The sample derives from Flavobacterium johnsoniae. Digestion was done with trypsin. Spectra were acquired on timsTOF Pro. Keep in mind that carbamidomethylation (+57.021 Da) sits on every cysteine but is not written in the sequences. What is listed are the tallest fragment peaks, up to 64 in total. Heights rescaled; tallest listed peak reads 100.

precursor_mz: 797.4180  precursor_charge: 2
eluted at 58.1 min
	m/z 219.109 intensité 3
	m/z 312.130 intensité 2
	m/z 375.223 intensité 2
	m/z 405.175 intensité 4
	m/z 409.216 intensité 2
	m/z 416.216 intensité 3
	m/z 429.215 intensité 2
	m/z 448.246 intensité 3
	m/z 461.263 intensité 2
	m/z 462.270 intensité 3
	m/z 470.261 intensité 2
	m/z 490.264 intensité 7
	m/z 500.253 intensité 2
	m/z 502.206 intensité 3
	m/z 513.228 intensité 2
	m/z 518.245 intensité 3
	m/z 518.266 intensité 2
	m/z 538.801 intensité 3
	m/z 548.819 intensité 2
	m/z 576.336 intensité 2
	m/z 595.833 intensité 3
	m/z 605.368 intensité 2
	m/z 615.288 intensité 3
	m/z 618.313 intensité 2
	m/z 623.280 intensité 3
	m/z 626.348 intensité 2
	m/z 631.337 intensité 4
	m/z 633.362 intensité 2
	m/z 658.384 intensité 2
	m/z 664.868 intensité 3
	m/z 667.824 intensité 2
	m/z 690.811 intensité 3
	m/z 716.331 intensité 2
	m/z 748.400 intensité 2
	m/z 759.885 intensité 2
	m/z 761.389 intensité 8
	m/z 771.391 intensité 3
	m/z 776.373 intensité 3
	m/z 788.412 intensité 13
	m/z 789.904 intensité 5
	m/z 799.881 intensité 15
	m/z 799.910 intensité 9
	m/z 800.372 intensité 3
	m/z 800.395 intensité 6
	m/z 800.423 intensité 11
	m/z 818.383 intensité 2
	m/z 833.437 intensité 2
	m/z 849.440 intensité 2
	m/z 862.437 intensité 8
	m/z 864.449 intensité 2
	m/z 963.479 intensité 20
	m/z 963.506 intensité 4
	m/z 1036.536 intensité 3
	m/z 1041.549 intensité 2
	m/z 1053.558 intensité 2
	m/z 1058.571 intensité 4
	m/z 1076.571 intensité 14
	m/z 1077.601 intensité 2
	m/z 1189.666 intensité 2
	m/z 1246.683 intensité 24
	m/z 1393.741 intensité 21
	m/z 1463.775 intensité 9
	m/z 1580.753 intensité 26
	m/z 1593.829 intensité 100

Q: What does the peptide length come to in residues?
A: The peptide is 14 residues long.

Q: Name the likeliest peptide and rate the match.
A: EAFGIITTHYSNLK (secure)

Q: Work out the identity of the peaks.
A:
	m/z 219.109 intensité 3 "n/a"
	m/z 312.130 intensité 2 "n/a"
	m/z 375.223 intensité 2 "n/a"
	m/z 405.175 intensité 4 "b4"
	m/z 409.216 intensité 2 "n/a"
	m/z 416.216 intensité 3 "n/a"
	m/z 429.215 intensité 2 "n/a"
	m/z 448.246 intensité 3 "n/a"
	m/z 461.263 intensité 2 "y4"
	m/z 462.270 intensité 3 "n/a"
	m/z 470.261 intensité 2 "n/a"
	m/z 490.264 intensité 7 "a5"
	m/z 500.253 intensité 2 "b5-H2O"
	m/z 502.206 intensité 3 "internal HYSN"
	m/z 513.228 intensité 2 "n/a"
	m/z 518.245 intensité 3 "n/a"
	m/z 518.266 intensité 2 "b5"
	m/z 538.801 intensité 3 "y9++"
	m/z 548.819 intensité 2 "n/a"
	m/z 576.336 intensité 2 "n/a"
	m/z 595.833 intensité 3 "n/a"
	m/z 605.368 intensité 2 "n/a"
	m/z 615.288 intensité 3 "n/a"
	m/z 618.313 intensité 2 "n/a"
	m/z 623.280 intensité 3 "n/a"
	m/z 626.348 intensité 2 "n/a"
	m/z 631.337 intensité 4 "b6"
	m/z 633.362 intensité 2 "n/a"
	m/z 658.384 intensité 2 "n/a"
	m/z 664.868 intensité 3 "n/a"
	m/z 667.824 intensité 2 "b12++"
	m/z 690.811 intensité 3 "n/a"
	m/z 716.331 intensité 2 "n/a"
	m/z 748.400 intensité 2 "n/a"
	m/z 759.885 intensité 2 "n/a"
	m/z 761.389 intensité 8 "y6"
	m/z 771.391 intensité 3 "n/a"
	m/z 776.373 intensité 3 "n/a"
	m/z 788.412 intensité 13 "parent-H2O++"
	m/z 789.904 intensité 5 "n/a"
	m/z 799.881 intensité 15 "n/a"
	m/z 799.910 intensité 9 "n/a"
	m/z 800.372 intensité 3 "n/a"
	m/z 800.395 intensité 6 "n/a"
	m/z 800.423 intensité 11 "n/a"
	m/z 818.383 intensité 2 "n/a"
	m/z 833.437 intensité 2 "b8"
	m/z 849.440 intensité 2 "n/a"
	m/z 862.437 intensité 8 "y7"
	m/z 864.449 intensité 2 "n/a"
	m/z 963.479 intensité 20 "y8"
	m/z 963.506 intensité 4 "n/a"
	m/z 1036.536 intensité 3 "n/a"
	m/z 1041.549 intensité 2 "n/a"
	m/z 1053.558 intensité 2 "n/a"
	m/z 1058.571 intensité 4 "y9-H2O"
	m/z 1076.571 intensité 14 "y9"
	m/z 1077.601 intensité 2 "n/a"
	m/z 1189.666 intensité 2 "y10"
	m/z 1246.683 intensité 24 "y11"
	m/z 1393.741 intensité 21 "y12"
	m/z 1463.775 intensité 9 "n/a"
	m/z 1580.753 intensité 26 "n/a"
	m/z 1593.829 intensité 100 "parent"

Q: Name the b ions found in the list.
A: b4, b5, b6, b8 and b12.

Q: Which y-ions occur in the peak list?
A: y4, y6, y7, y8, y9, y10, y11 and y12.

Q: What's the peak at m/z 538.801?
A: At m/z 538.801 the ion is y9++, which denotes the last 9 residues (ITTHYSNLK), charge 2+.